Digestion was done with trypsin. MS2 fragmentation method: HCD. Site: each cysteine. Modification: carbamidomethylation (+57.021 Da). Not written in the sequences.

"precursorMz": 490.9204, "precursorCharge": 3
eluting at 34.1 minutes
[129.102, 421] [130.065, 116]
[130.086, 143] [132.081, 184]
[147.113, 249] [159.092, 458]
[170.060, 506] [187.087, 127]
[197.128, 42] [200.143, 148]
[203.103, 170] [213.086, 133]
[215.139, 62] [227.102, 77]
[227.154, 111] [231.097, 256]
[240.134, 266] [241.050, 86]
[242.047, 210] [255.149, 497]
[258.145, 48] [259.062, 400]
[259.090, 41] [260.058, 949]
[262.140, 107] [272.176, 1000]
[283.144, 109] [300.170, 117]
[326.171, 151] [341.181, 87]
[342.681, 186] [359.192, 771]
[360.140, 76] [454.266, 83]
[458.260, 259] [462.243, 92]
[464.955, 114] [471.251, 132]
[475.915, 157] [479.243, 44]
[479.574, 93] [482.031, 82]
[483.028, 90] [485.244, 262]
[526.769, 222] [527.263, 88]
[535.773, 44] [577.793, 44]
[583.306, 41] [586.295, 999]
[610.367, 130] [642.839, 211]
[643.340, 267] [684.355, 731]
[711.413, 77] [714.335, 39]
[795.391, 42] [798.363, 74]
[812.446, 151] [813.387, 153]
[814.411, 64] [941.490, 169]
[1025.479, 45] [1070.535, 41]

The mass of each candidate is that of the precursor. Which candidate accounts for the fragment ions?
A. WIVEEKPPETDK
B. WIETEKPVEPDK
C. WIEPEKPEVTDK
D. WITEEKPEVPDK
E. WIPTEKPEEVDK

WITEEKPEVPDK (D). Matches among the b and y ions: 5 for A, 11 for B, 5 for C, 14 for D and 5 for E.

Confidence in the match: confident
Fragment ions: [(272.176, "a2"), (586.295, "y10^2"), (359.192, "y3"), (684.355, "y6"), (159.092, "immonium W"), (129.102, "y1-H2O"), (643.340, "y11^2+i"), (240.134, "int EK-H2O"), (485.244, "precursor-NH3^3"), (458.260, "y4"), (231.097, "int TE"), (147.113, "y1"), (526.769, "y9-H2O^2"), (642.839, "y11^2"), (342.681, "y6^2"), (203.103, "int TE-CO"), (941.490, "y8"), (326.171, "int PEV"), (812.446, "y7"), (130.086, "y1-NH3"), (213.086, "int PD"), (471.251, "y8^2"), (300.170, "b2"), (262.140, "y2"), (462.243, "y8-H2O^2"), (527.263, "y9-NH3^2"), (341.181, "y3-H2O"), (454.266, "int KPEV"), (227.102, "int PE"), (360.140, "int TEE"), (215.139, "int IT"), (258.145, "int EK"), (535.773, "y9^2"), (197.128, "int VP"), (1070.535, "y9")]